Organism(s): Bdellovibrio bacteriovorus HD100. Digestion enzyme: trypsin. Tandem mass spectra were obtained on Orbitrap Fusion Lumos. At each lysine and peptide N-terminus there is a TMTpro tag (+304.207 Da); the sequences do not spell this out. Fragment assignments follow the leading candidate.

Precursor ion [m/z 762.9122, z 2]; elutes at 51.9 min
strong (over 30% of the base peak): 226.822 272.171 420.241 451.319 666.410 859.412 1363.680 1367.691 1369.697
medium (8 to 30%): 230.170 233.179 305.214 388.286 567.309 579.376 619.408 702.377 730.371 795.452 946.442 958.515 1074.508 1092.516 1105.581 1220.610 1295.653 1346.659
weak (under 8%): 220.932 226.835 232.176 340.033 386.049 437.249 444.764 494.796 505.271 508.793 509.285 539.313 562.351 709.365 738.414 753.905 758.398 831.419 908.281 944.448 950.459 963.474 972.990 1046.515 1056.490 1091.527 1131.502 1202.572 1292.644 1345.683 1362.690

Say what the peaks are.
tag ion (305.214), b1 (420.241), y1 (451.319), a2 (539.313), y2-17 (562.351), b2 (567.309), y2 (579.376), y3 (666.410), a3 (702.377), b3 (730.371), prec-18^2+ (753.905), y4 (795.452), a4 (831.419), b4 (859.412), b5 (946.442), y5 (958.515), a6 (1046.515), b6-18 (1056.490), b6 (1074.508), y6 (1105.581)

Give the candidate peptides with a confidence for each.
1. DFYESQK - almost certain, 99%

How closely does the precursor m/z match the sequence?
The expected m/z is 762.9131, making the error -1.2 ppm.

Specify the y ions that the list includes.
y1, y2, y3, y4, y5 and y6.

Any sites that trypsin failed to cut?
None.

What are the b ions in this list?
b1, b2, b3, b4, b5 and b6.